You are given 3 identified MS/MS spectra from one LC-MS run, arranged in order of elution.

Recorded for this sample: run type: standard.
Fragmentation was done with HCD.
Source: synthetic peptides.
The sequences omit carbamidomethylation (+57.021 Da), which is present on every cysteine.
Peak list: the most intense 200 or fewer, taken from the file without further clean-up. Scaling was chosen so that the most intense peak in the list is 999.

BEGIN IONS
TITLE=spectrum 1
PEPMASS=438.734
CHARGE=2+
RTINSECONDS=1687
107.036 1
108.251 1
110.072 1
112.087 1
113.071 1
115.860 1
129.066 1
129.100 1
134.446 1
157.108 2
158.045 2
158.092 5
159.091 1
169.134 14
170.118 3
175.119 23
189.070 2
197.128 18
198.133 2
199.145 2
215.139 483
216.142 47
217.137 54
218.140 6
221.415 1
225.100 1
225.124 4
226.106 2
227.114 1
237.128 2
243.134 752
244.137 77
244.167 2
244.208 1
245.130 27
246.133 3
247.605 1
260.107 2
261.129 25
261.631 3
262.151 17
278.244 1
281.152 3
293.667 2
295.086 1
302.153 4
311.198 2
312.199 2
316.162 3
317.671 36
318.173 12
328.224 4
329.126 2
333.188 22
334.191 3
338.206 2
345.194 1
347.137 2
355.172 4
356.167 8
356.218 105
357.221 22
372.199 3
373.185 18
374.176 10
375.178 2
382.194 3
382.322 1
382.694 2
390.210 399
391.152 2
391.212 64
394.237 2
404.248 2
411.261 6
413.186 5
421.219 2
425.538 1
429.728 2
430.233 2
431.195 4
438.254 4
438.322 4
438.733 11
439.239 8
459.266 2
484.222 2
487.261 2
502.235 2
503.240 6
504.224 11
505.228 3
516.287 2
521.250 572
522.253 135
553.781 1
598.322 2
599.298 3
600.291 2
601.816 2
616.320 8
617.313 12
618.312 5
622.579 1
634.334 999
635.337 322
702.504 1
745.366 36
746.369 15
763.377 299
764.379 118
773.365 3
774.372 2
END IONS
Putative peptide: IEIMGASR
Confidence in the match: 0.99
Competing matches: none found
Modified residues: none | Observed mass: 875.453 Da | Residues whose order the peaks leave open: none
Interpreted peaks:
634.33  y6
243.13  b2
521.25  y5
215.14  a2
390.21  y4
635.34  y6 isotope
763.38  y7
522.25  y5 isotope
764.38  y7 isotope
356.22  b3
244.14  b2 isotope
391.21  y4 isotope
217.14  int. IM-CO
216.14  a2 isotope
317.67  y6²⁺
745.37  y7-H2O
245.13  int. IM
261.13  y5²⁺
175.12  y1
333.19  y3
357.22  b3 isotope
373.19  y4-NH3
262.15  y2
746.37  y7-H2O isotope
318.17  y6²⁺ isotope
617.31  y6-NH3
504.22  y5-NH3
438.73  precursor²⁺
374.18  int. EIM
616.32  y6-H2O
218.14  int. IM-CO isotope
503.24  y5-H2O
158.09  y1-NH3
618.31  y6-NH3 isotope
302.15  int. IMG
431.20  int. EIMG
328.22  a3
225.12  b2-H2O
316.16  y3-NH3
334.19  y3 isotope
261.63  y5²⁺ isotope
246.13  int. IM isotope
372.20  y4-H2O
505.23  y5-NH3 isotope
382.19  y7²⁺
459.27  a4
487.26  b4
260.11  int. MGA
347.14  int. MGAS
429.73  precursor-H2O²⁺
338.21  b3-H2O
382.69  y7²⁺ isotope
189.07  int. MG
157.11  y1-H2O
375.18  int. EIM isotope
129.07  int. GA
112.09  immonium R-NH3

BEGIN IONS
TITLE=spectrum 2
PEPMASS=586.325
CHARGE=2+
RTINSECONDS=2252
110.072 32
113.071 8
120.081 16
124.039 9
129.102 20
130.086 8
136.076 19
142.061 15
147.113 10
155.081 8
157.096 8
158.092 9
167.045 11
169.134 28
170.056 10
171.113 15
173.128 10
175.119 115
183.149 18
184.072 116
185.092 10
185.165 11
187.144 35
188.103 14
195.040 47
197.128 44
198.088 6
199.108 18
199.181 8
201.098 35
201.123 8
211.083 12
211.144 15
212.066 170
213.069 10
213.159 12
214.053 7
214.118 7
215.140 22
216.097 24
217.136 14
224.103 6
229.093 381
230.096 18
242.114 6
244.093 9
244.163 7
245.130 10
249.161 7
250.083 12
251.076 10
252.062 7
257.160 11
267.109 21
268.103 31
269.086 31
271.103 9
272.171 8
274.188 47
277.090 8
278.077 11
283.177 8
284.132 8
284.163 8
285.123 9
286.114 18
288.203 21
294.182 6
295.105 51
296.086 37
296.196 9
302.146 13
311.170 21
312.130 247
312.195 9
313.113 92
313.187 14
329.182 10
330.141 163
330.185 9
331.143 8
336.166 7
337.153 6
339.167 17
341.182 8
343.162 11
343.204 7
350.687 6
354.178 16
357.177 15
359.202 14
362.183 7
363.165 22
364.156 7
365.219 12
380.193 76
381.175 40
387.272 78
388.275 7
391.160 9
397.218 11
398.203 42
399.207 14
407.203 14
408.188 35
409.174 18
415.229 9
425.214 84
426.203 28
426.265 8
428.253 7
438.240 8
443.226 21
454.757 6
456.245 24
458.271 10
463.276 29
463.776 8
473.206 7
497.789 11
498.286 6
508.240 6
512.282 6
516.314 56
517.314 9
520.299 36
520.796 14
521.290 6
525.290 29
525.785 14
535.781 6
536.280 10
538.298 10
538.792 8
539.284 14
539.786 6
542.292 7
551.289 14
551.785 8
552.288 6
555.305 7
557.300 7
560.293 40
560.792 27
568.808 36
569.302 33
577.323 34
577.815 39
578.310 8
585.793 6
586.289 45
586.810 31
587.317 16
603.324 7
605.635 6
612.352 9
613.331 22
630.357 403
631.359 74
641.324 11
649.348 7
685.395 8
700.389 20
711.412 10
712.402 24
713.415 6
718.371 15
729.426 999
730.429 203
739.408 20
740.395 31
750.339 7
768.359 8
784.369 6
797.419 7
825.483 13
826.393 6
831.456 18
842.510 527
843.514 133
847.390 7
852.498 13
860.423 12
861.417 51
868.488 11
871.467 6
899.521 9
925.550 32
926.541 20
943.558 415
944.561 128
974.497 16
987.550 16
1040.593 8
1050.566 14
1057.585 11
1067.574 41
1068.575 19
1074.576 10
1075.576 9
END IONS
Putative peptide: NNTIVNELVR
Confidence in the match: 0.99
Competing matches: none found
Modified residues: none | Observed mass: 1170.635 Da | Residues whose order the peaks leave open: none
Interpreted peaks:
729.43  y6
842.51  y7
943.56  y8
630.36  y5
229.09  b2
312.13  b3-H2O
730.43  y6 isotope
212.07  b2-NH3
330.14  b3
843.51  y7 isotope
944.56  y8 isotope
175.12  y1
313.11  b3-NH3
425.21  b4-H2O
387.27  y3
631.36  y5 isotope
516.31  y4
274.19  y2
197.13  int. TI-H2O
577.82  precursor-NH3²⁺
520.30  y9-H2O²⁺
187.14  int. TI-CO
201.10  a2
577.32  precursor-H2O²⁺
925.55  y8-H2O
463.28  y8-H2O²⁺
426.20  b4-NH3
456.25  int. IVNE
712.40  y6-NH3
216.10  int. NT
215.14  int. TI
613.33  y5-NH3
311.17  int. NTI-H2O
443.23  b4
230.10  b2 isotope
339.17  int. NEL-H2O
357.18  int. NEL
188.10  int. NT-CO
825.48  y7-NH3
302.15  a3
211.08  b2-H2O
365.22  y6²⁺
213.16  int. IV
185.17  int. IV-CO
257.16  y2-NH3
343.16  int. VNE
329.18  int. NTI
711.41  y6-H2O
213.07  b2-NH3 isotope
244.09  int. NE
517.31  y4 isotope
415.23  a4
612.35  y5-H2O
158.09  y1-NH3
463.78  y8-H2O²⁺ isotope
331.14  b3 isotope
768.36  b7-NH3
214.12  int. VN
542.29  b5
428.25  int. NTIV
388.28  y3 isotope
198.09  int. NT-H2O

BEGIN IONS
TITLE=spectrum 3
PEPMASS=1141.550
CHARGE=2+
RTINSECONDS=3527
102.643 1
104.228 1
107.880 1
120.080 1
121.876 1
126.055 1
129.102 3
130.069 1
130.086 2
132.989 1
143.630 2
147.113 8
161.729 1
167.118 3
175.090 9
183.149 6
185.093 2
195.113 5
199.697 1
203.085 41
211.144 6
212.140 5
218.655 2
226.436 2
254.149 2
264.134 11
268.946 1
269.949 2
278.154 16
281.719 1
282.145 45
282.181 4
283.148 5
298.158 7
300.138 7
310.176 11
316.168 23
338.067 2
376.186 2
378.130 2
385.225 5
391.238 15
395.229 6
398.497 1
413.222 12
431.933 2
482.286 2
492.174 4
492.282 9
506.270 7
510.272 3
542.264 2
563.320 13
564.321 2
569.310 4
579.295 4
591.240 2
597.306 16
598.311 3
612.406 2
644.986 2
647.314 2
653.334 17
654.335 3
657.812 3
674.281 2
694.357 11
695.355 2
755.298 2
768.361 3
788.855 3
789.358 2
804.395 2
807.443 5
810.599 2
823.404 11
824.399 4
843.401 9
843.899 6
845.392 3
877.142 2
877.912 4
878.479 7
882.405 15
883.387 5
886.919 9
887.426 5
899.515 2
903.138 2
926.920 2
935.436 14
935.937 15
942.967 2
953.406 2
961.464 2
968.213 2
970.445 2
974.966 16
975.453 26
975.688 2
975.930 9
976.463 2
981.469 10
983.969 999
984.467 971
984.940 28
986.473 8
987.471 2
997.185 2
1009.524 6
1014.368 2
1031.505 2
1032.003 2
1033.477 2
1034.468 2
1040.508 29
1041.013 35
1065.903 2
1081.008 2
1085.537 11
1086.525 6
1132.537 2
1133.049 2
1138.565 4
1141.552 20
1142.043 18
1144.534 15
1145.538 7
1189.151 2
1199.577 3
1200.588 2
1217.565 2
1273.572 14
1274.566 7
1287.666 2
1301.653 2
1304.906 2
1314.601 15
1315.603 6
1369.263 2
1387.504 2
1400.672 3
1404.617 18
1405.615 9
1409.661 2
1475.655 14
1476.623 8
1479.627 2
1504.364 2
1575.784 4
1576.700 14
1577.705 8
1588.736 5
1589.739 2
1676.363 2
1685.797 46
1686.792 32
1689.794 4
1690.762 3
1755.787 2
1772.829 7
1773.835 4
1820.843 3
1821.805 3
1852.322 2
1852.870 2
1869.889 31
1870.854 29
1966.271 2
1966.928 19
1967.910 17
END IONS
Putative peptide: MALPPSPLAMEYVNDFDLMK
Confidence in the match: 0.99
Competing matches: none found
Modified residues: none | Observed mass: 2281.085 Da | Residues whose order the peaks leave open: M1-A2
Interpreted peaks:
983.97  y17²⁺
984.47  y17²⁺ isotope
1685.80  y14
282.15  int. PPS
203.09  b2
1041.01  y18²⁺ isotope
1686.79  y14 isotope
1869.89  y16
1040.51  y18²⁺
975.45  y17-NH3²⁺
316.17  b3
1141.55  precursor²⁺
1966.93  y17
1404.62  y11
653.33  y5
278.15  y2
974.97  y17-H2O²⁺
597.31  b6
391.24  y3
1144.53  y9
882.41  y7
935.94  y16²⁺ isotope
1475.66  y12
935.44  y16²⁺
1273.57  y10
563.32  int. PPSPLA
413.22  b4
694.36  b7
264.13  int. PPS-H2O
981.47  y8
843.40  y14²⁺
1405.62  y11 isotope
492.28  int. PPSPL
175.09  a2
886.92  y15²⁺
147.11  y1
506.27  y4
1274.57  y10 isotope
1772.83  y15
878.48  b9
1145.54  y9 isotope
298.16  b3-H2O
843.90  y14²⁺ isotope
211.14  int. LP
395.23  int. LPPS
183.15  int. LP-CO
1009.52  b10
807.44  b8
385.23  a4
1588.74  y13
887.43  y15²⁺ isotope
283.15  int. PPS isotope
195.11  int. PP
1773.84  y15 isotope
282.18  int. ALP
579.30  b6-H2O
569.31  a6
492.17  int. NDFD
1138.57  b11
877.91  y15-H2O²⁺
598.31  b6 isotope
129.10  y1-H2O
654.34  y5 isotope
768.36  y6
510.27  b5
167.12  int. PP-CO
376.19  int. FDL
1031.51  y18-H2O²⁺
1132.54  precursor-H2O²⁺
1032.00  y18-H2O²⁺ isotope
185.09  int. PS
564.32  int. PPSPLA isotope
378.13  int. DFD
542.26  int. PLAME
130.09  y1-NH3
1589.74  y13 isotope
695.36  b7 isotope
926.92  y16-NH3²⁺
1755.79  y15-NH3
120.08  immonium F